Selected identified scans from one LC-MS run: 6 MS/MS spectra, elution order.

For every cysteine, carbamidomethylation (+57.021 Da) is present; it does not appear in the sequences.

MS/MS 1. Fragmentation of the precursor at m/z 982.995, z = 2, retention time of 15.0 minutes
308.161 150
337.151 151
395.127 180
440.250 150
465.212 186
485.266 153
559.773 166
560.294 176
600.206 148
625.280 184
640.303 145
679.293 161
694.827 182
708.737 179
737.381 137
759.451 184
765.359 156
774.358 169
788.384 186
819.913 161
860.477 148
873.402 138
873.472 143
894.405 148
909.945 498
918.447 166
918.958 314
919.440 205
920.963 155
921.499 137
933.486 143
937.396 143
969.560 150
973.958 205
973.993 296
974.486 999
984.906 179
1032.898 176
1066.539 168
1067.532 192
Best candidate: KLENCNYAVDLGKNQAK
Reliability: 90%
Bond coverage: 4 of 16 | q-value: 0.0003 | Observed mass: 1963.975 Da
Peaks accounted for: 974.486: parent-NH3 2+, 909.945: b16 2+, 918.958: y16 2+, 973.993: parent-H2O 2+, 485.266: b4, 873.472: y8

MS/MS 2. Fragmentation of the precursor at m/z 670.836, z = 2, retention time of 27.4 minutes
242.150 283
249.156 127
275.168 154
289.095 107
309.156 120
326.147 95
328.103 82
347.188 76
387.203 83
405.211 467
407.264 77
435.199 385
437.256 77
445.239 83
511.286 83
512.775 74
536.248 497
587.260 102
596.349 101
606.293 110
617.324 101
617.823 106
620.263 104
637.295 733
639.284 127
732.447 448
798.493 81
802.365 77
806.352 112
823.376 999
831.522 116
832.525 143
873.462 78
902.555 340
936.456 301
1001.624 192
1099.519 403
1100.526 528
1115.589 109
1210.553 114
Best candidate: LQYLWTTCQK
Reliability: 99%
Bond coverage: 7 of 9 | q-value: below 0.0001 | Observed mass: 1339.657 Da
Peaks accounted for: 823.376: y6, 637.295: y5, 1100.526: y8 isotope, 536.248: y4, 405.211: b3, 1099.519: y8, 435.199: y3, 936.456: y7, 242.150: b2, 275.168: y2, 1210.553: y9-NH3, 806.352: y6-NH3, 289.095: int. CQ, 620.263: y5-NH3, 387.203: b3-H2O

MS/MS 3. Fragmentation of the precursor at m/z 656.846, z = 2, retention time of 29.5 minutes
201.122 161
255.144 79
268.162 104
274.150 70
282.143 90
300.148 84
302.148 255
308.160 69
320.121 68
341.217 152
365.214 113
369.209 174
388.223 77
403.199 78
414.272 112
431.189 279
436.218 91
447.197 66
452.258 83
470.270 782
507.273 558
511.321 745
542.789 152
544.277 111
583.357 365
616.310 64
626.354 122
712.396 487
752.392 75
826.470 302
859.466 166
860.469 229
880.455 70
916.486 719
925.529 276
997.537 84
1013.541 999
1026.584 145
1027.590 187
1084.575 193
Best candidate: EVAPGFELPTPR
Reliability: 99%
Bond coverage: 7 of 11 | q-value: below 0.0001 | Observed mass: 1311.677 Da
Peaks accounted for: 1013.541: y9, 470.270: y4, 916.486: y8, 507.273: y9 2+, 712.396: y6, 583.357: y5, 431.189: int. PGFE, 302.148: int. PGF, 1084.575: y10, 859.466: y7, 201.122: a2, 542.789: y10 2+, 544.277: int. PGFEL, 436.218: b5-H2O, 282.143: b3-H2O, 452.258: y4-H2O, 255.144: y2-NH3

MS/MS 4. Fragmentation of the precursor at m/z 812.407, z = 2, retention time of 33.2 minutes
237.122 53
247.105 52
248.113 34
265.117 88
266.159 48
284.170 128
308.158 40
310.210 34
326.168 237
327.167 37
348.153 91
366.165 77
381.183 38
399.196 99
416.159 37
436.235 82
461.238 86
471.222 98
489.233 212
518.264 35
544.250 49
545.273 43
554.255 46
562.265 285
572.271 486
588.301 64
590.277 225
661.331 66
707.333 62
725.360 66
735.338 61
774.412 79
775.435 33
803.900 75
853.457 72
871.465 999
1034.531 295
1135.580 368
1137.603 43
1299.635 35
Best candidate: [Gln->pyro-Glu]-QLTYTYPLVYDHK
Reliability: 99%
Bond coverage: 9 of 12 | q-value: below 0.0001 | Observed mass: 1622.799 Da
Peaks accounted for: 871.465: y7, 572.271: b5-H2O, 1135.580: y9, 1034.531: y8, 562.265: y4, 326.168: b3, 590.277: b5, 489.233: b4, 284.170: y2, 399.196: y3, 471.222: b4-H2O, 348.153: int. TYT-H2O, 265.117: int. TY, 461.238: a4, 436.235: y7 2+, 774.412: y6, 366.165: int. TYT, 803.900: parent-NH3 2+, 853.457: y7-H2O, 725.360: int. PLVYDH, 661.331: y5, 588.301: int. PLVYD, 735.338: b6-H2O, 237.122: int. TY-CO, 247.105: int. TY-H2O, 544.250: y4-H2O, 266.159: y2-H2O, 308.158: b3-H2O, 381.183: y3-H2O, 416.159: int. YDH, 310.210: int. PLV

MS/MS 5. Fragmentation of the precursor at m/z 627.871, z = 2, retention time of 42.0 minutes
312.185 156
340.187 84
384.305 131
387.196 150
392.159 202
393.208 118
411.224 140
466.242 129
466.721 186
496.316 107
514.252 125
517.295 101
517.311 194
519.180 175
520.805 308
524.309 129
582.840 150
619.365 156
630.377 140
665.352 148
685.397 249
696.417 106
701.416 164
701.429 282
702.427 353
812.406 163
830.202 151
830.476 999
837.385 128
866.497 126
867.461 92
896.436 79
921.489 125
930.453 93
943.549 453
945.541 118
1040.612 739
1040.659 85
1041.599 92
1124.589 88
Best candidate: LTPLEALLQTR
Reliability: 99%
Bond coverage: 5 of 10 | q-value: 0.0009 | Observed mass: 1253.727 Da
Peaks accounted for: 830.476: y7, 1040.612: y9, 943.549: y8, 520.805: y9 2+, 701.429: y6, 517.311: y4, 619.365: parent-NH3 2+, 387.196: y3-NH3, 411.224: int. PLEA, 524.309: int. PLEAL, 340.187: int. PLE

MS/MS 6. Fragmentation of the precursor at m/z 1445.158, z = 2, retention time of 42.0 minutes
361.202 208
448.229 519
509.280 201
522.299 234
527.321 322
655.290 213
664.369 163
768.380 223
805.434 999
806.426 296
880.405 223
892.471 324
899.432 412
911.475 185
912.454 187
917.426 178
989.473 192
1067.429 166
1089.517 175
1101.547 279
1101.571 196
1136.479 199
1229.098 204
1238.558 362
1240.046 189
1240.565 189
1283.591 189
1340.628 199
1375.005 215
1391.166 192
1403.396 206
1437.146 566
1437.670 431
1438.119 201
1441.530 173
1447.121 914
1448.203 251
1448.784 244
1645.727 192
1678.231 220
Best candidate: TIAQIGDSMALTCSTTGCESPLFSWR
Reliability: 90%
Bond coverage: 8 of 25 | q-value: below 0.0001 | Observed mass: 2888.301 Da
Peaks accounted for: 805.434: y6, 448.229: y3, 899.432: b9-H2O, 1238.558: y10, 892.471: y7, 527.321: b5, 768.380: b8-H2O, 361.202: y2, 1101.571: b11, 917.426: b9

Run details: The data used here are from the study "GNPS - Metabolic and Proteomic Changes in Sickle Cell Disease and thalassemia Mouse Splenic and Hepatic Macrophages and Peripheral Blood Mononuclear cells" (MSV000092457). Organism: Mus musculus. The study asks how macrophage metabolism and proteome are reprogrammed in two mouse models of beta-globin disorders: Berkeley sickle cell mice (Berk-ss) and beta-thalassemia mice (Hbbth3/+). Both are compared with background C57BL6/J mice. Spleen macrophages, liver macrophages and peripheral blood mononuclear cells were profiled by metabolomics and proteomics. Conditions of this sample: material: spleen macrophages; health: beta-thalassemia; genotype: Hbbth3/+ (heterozygous beta1/beta2 globin deletion). The protein sample was treated with trypsin for digestion. MS used: timsTOF Pro 2.